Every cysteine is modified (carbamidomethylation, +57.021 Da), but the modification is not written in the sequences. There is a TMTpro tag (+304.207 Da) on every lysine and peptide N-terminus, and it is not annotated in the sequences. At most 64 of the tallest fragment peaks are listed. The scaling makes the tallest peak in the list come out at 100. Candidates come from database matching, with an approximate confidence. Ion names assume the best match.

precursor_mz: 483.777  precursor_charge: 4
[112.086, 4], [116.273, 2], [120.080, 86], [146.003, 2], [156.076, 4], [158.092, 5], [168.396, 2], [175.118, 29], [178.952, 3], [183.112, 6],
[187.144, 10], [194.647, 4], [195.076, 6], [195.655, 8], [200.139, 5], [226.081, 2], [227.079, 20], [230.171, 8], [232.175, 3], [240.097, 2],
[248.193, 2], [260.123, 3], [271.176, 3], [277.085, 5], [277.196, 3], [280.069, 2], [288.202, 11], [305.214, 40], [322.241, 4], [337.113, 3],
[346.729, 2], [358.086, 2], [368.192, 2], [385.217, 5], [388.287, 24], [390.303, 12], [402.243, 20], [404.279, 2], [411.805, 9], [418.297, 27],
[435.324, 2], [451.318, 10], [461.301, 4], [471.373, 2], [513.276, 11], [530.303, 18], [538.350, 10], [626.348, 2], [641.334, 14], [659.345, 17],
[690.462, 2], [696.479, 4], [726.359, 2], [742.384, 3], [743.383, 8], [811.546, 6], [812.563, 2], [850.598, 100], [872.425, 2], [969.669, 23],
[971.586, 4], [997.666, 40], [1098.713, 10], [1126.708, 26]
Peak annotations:
mz,ion
175.118,y(1) +R
288.202,y(2) +L
402.243,y(3) +N
530.303,y(4) +Q
659.345,y(5) +E
418.297,b(1) +I
850.598,b(2) +K
997.666,b(3) +F
1126.708,b(4) +E
158.092,y(1)-NH3
271.176,y(2)-NH3
385.217,y(3)-NH3
513.276,y(4)-NH3
641.334,y(5)-H2O
742.384,y(6)-CH4SO
390.303,a(1)
969.669,a(3)
1098.713,a(4)
277.085,int(EM(+15.99))
112.086,immonium R-NH3
120.080,immonium F
305.214,cleaved tag
Candidate sequences:
- IKFEM(+15.99)EQNLR (confidence 0.99)
Formula: C73[13C]14H144N18[15N]4O24S | Calculated monoisotopic mass: 1931.0796 Da | Taxon: Homo sapiens

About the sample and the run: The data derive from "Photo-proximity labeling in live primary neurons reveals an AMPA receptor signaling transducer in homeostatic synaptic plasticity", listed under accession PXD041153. Sample organism: Rattus norvegicus. Photo-proximity labeling with antibody-conjugated flavin photocatalysts was used in live primary rat neurons to biotinylate and recover proteins near the GluA1 subunit of AMPA receptors. Enriched proteins were quantified by TMT multiplexed proteomics to find interactors, leading to a calcium sensor involved in homeostatic plasticity. The sample: material: primary neurons. Proteolytic enzyme: trypsin. Measured on Orbitrap Exploris 480. Where isotope peaks gave a fragment's charge, it was converted to its singly charged m/z.